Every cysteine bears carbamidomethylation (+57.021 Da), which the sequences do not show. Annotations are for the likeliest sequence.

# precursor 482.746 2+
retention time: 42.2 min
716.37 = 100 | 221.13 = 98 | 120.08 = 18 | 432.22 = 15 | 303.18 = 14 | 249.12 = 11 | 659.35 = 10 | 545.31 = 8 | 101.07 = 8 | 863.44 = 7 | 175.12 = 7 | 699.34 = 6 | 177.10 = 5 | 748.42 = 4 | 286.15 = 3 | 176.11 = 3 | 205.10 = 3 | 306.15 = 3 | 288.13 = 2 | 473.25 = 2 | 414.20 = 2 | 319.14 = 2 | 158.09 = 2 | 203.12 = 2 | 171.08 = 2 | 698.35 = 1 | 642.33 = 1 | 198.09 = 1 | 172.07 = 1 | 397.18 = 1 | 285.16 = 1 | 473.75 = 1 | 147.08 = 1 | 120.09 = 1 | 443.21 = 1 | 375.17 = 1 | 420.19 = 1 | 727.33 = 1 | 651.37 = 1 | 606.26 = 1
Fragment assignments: y1 (175.12) | y2 (303.18) | y3 (432.22) | y4 (545.31) | y5 (659.35) | y6 (716.37) | y7 (863.44) | b2 (249.12) | b3 (306.15) | b4 (420.19) | y1-NH3 (158.09) | y2-NH3 (286.15) | y5-NH3 (642.33) | y6-H2O (698.35) | y6-NH3 (699.34) | b3-H2O (288.13) | a2 (221.13) | internal-GN (172.07) | internal-FG-CO (177.10) | internal-FG (205.10) | internal-GNI (285.16) | internal-FGN (319.14) | imm(Q) (101.07) | imm(F) (120.08)
Peptide call: TFGNIEQR (secure)
Formula: C41H65N13O14 | Calculated monoisotopic mass: 963.4774 Da | Intensity explained: 92% | Bonds covered: 7 of 7 | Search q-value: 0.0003 | Observed mass: 963.477 Da

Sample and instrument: The study covers Ramazzottius varieornatus and Hypsibius exemplaris. Sample conditions: material: storage cells; treatment: starved 48 h. Digest: trypsin. Spectra were recorded on Orbitrap Exploris 480 using HCD fragmentation.